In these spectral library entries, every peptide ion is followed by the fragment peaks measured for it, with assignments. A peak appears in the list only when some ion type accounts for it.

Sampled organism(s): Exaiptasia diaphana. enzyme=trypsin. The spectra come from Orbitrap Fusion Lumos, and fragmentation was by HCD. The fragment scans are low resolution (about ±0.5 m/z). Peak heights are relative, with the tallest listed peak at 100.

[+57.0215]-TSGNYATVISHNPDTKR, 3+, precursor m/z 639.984
#1 mz: 131.17 intensity: 41 ion: a1+
#2 mz: 136.12 intensity: 35 ion: imm Y
#3 mz: 157.16 intensity: 18 ion: y1-H2O+
#4 mz: 175.19 intensity: 47 ion: y1+
#5 mz: 218.20 intensity: 26 ion: a2+
#6 mz: 246.14 intensity: 31 ion: b2+
#7 mz: 303.19 intensity: 19 ion: b3+
#8 mz: 404.29 intensity: 25 ion: y3+
#9 mz: 417.34 intensity: 20 ion: b4+ or b8-H2O++
#10 mz: 534.44 intensity: 23 ion: y9++
#11 mz: 616.45 intensity: 49 ion: y5+
#12 mz: 634.61 intensity: 56 ion: y11++
#13 mz: 670.19 intensity: 46 ion: y12++
#14 mz: 730.44 intensity: 30 ion: y6+
#15 mz: 808.57 intensity: 19 ion: b15++ or y14++
#16 mz: 837.12 intensity: 100 ion: y15++
#17 mz: 867.53 intensity: 33 ion: y7+
#18 mz: 880.76 intensity: 74 ion: y16++
#19 mz: 954.56 intensity: 66 ion: y8+
#20 mz: 955.60 intensity: 29 ion: y8+ iso1
#21 mz: 1067.64 intensity: 37 ion: y9+
#22 mz: 1068.63 intensity: 27 ion: y9+ iso1
#23 mz: 1267.74 intensity: 20 ion: y11+
Confidence: probable, 85%